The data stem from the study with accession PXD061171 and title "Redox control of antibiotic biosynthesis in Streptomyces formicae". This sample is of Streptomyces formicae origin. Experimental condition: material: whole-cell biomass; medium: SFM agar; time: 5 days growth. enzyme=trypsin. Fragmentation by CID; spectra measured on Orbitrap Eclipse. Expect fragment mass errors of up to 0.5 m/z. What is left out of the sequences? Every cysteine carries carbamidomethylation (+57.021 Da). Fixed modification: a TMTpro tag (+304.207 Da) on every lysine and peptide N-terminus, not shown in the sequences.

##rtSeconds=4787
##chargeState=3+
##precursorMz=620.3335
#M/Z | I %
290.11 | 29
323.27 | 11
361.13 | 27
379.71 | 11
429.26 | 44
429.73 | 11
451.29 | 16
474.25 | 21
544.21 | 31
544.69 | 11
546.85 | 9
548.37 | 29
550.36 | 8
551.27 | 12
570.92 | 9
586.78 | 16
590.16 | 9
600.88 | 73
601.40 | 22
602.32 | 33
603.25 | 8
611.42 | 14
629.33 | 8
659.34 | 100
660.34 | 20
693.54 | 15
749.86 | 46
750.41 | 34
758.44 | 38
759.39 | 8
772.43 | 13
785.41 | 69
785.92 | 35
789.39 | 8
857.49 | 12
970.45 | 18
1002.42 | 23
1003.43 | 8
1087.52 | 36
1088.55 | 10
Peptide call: NEPLVDDIGQLADR - 99%
Theoretical neutral mass: 1857.9757 Da; Mass error: +1.6 ppm; Matched intensity: 77%; Protein match: Putative thioesterase (KY5_7339, A0A291QLE5); Position in protein: 63-76; Taxon: Streptomyces formicae; Observed mass: 1857.979 Da
Fragment assignments:
- y2, 290.11
- b3(2+), 323.27
- y3, 361.13
- b4(2+), 379.71
- b5(2+), 429.26
- y4, 474.25
- b7(2+), 544.21
- b2, 548.37
- y10(2+), 551.27
- b8(2+), 600.88
- y5, 602.32
- y5 iso1, 603.25
- b9(2+), 629.33
- y6, 659.34
- y6 iso1, 660.34
- b10(2+), 693.54
- b11(2+), 749.86
- b4, 758.44
- b4 iso1, 759.39
- y7, 772.43
- b12(2+), 785.41
- b5, 857.49
- y9, 1002.42
- y9 iso1, 1003.43
- b7, 1087.52
- b7 iso1, 1088.55